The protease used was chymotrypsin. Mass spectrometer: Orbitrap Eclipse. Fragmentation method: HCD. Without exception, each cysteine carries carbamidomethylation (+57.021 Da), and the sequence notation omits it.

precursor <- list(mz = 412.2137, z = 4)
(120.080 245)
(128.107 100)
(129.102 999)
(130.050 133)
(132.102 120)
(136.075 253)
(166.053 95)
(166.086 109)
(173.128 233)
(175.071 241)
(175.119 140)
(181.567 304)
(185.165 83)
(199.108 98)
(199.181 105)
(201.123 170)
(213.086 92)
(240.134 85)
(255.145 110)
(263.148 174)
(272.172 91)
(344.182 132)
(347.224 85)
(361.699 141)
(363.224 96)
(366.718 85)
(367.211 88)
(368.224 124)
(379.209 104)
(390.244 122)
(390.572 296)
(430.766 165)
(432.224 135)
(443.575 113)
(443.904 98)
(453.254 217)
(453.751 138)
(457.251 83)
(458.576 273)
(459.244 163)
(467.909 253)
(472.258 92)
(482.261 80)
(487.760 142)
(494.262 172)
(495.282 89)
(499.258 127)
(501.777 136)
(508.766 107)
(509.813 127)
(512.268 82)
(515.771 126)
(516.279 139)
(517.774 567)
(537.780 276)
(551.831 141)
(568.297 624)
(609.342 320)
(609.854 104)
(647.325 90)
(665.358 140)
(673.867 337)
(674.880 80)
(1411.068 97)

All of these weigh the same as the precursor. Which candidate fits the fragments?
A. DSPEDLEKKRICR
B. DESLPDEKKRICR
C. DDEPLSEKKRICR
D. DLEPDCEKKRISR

Candidate A. b and y ions with a match: 8 for A, 4 for B, 4 for C and 1 for D.

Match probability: 99%
Identified fragments: [(673.867, "y10^2"), (609.342, "y9^2"), (175.071, "a2"), (430.766, "y6^2"), (361.699, "y11^4"), (551.831, "y8^2"), (665.358, "y10-NH3^2"), (175.119, "y1"), (368.224, "y8^3"), (495.282, "y7^2"), (366.718, "y5^2")]